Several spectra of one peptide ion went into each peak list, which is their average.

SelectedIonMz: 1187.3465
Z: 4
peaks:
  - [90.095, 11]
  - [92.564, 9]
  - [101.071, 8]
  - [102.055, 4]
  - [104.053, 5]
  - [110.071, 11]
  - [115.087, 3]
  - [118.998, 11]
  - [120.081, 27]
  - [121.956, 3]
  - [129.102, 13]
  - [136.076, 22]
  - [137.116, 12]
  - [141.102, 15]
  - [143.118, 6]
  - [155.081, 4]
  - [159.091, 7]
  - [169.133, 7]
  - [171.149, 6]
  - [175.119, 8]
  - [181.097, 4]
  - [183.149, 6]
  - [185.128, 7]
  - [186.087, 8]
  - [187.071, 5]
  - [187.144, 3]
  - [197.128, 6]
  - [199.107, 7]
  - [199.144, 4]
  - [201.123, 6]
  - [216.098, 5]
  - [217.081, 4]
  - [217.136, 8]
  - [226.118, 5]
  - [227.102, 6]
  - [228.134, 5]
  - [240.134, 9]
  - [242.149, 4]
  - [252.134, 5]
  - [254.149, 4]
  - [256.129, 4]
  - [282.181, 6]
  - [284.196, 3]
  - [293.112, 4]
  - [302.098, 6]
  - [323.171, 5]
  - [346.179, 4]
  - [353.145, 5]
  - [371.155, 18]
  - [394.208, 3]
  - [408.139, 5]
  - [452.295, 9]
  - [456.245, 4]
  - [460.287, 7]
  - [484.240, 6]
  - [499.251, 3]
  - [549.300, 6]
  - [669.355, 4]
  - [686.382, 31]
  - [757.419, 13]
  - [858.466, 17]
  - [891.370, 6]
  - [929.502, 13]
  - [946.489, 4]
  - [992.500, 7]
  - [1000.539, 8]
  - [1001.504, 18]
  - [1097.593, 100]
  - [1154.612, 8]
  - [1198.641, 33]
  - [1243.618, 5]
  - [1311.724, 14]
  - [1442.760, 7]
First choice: VVNDGIKYVIGHLCSSSTQPASDIYEDEGILMITPAATAPELTAR 90%
Calculated monoisotopic mass: 4745.3568 Da
Matched intensity: 63%
Taxon: Escherichia coli
Annotated peaks: 1097.59 is y11, 1198.64 is y12, 686.38 is y6, 136.08 is immonium Y, 1001.50 is b19^2, 371.16 is int PASD, 858.47 is y8, 1311.72 is y13, 929.50 is y9, 757.42 is y7, 110.07 is immonium H, 240.13 is int PAA, 101.07 is immonium Q, 175.12 is y1, 1000.54 is y10, 460.29 is y4, 1442.76 is y14, 992.50 is b19-18^2, 199.11 is int TP, 302.10 is int DEG, 549.30 is y11^2, 227.10 is int PE, 484.24 is int PASDI, 171.15 is a2, 104.05 is immonium M, 226.12 is int QP, 408.14 is int YED, 187.07 is int EG, 199.14 is b2, 293.11 is int YE, 102.06 is immonium E, 181.10 is int TP-18, 346.18 is int MIT, 256.13 is int PAS, 669.36 is y6-17, 284.20 is int GIL

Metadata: The analysed material came from Escherichia coli. How were the ions fragmented? By HCD.